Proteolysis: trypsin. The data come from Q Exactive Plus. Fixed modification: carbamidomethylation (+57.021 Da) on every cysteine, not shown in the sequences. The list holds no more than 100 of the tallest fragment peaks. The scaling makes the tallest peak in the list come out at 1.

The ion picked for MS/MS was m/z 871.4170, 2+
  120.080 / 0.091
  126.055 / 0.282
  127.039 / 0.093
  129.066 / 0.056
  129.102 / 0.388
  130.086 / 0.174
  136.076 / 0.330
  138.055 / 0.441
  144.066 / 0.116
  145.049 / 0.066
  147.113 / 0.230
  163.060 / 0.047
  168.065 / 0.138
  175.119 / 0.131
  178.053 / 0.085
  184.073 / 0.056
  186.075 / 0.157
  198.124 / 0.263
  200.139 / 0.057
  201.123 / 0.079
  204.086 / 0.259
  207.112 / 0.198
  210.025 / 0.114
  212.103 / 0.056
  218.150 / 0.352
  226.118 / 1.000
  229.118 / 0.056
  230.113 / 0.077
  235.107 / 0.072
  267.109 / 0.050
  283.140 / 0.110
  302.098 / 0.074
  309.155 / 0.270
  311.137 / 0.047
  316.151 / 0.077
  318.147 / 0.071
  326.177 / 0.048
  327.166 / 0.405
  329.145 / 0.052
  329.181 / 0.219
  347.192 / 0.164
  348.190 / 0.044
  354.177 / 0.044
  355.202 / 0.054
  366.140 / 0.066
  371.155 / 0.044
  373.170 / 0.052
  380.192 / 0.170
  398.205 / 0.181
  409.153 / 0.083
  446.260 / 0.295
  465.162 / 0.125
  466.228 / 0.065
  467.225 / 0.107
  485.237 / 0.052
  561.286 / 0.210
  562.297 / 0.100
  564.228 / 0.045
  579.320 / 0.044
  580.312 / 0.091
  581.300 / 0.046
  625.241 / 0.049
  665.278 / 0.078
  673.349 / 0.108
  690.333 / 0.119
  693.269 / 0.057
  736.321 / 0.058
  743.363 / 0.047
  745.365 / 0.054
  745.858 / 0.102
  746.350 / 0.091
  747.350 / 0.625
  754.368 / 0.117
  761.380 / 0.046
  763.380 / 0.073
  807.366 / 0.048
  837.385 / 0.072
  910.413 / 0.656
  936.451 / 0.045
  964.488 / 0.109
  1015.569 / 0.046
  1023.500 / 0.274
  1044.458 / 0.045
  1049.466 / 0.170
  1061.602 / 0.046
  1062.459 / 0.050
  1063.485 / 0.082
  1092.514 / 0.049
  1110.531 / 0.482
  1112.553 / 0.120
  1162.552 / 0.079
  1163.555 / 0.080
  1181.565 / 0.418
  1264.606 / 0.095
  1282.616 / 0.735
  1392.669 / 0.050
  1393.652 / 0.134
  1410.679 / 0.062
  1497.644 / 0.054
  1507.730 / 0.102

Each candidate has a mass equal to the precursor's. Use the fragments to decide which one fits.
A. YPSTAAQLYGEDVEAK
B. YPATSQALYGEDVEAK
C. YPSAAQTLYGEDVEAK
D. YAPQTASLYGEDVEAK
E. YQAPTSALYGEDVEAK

D.

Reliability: confident, 99%
Peaks accounted for:
* 147.113 = y1
* 218.150 = y2
* 347.192 = y3
* 446.260 = y4
* 561.286 = y5
* 690.333 = y6
* 747.350 = y7
* 910.413 = y8
* 1023.500 = y9
* 1110.531 = y10
* 1282.616 = y12
* 1410.679 = y13
* 1507.730 = y14
* 754.368 = y14^2
* 235.107 = b2
* 129.102 = y1-H2O
* 130.086 = y1-NH3
* 200.139 = y2-H2O
* 201.123 = y2-NH3
* 329.181 = y3-H2O
* 1092.514 = y10-H2O
* 1264.606 = y12-H2O
* 1392.669 = y13-H2O
* 1393.652 = y13-NH3
* 745.365 = y14-H2O^2
* 745.858 = y14-NH3^2
* 207.112 = a2
* 198.124 = internal PQ-CO
* 212.103 = internal QT-H2O
* 226.118 = internal PQ
* 229.118 = internal VE
* 230.113 = internal QT
* 302.098 = internal GED
* 309.155 = internal PQT-H2O
* 327.166 = internal PQT
* 398.205 = internal APQT
* 465.162 = internal YGED
* 485.237 = internal PQTAS
* 136.076 = immonium Y